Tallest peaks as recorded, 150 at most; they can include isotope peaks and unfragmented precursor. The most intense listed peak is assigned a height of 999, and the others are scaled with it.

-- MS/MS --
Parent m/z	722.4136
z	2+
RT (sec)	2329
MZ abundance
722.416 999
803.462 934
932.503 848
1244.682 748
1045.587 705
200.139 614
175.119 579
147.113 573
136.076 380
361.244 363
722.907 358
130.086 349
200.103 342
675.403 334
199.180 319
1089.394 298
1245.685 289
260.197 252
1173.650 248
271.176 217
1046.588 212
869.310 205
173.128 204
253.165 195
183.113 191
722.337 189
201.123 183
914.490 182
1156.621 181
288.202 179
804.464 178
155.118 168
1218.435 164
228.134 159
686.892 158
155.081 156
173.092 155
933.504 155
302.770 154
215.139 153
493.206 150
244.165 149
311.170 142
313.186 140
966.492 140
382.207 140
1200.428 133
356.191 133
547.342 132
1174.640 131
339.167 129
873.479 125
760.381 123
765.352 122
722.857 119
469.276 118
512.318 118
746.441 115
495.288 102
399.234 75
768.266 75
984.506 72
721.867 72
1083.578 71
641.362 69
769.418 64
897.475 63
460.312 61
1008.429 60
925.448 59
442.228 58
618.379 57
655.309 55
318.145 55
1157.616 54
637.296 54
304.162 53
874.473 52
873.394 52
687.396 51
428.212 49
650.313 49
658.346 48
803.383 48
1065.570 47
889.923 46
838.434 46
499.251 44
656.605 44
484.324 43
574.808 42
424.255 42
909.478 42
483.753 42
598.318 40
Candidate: AKAQLEGAGATVSLK
Match confidence: high, 99%
Modified residues: none; Matched intensity: 62%; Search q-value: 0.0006; Neutral mass: 1442.813 Da
Peak annotations:
ion	m/z
y1 +K	147.113
y2 +L	260.197
y5 +TVS	547.342
y6 +A	618.379
y7 +G	675.403
y8 +A	746.441
y9 +G	803.462
y10 +E	932.503
y11 +L	1045.587
y12 +Q	1173.650
y13 +A	1244.682
y14++ +K	686.892
b2 +AK	200.139
b3 +A	271.176
b4 +Q	399.234
b5 +L	512.318
b6 +E	641.362
b8 +GA	769.418
b10 +GA	897.475
y1-NH3	130.086
y10-H2O	914.490
y12-NH3	1156.621
b2-NH3	183.113
b3-H2O	253.165
b4-NH3	382.207
b5-NH3	495.288
a5	484.324
precursor++	722.416
int AT-H2O	155.081
int AT	173.092
int TV-CO	173.128
int AQ	200.103
int TV	201.123
int AQL	313.186
int QLEG	428.212
int AQLE	442.228
y14++ iso1	687.396
y9 iso1	804.464
y10 iso1	933.504
y11 iso1	1046.588
y12-NH3 iso1	1157.616
y13 iso1	1245.685

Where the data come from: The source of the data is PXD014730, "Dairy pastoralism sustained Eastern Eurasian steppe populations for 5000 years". Enzyme used for proteolysis: trypsin. Measured on Q Exactive.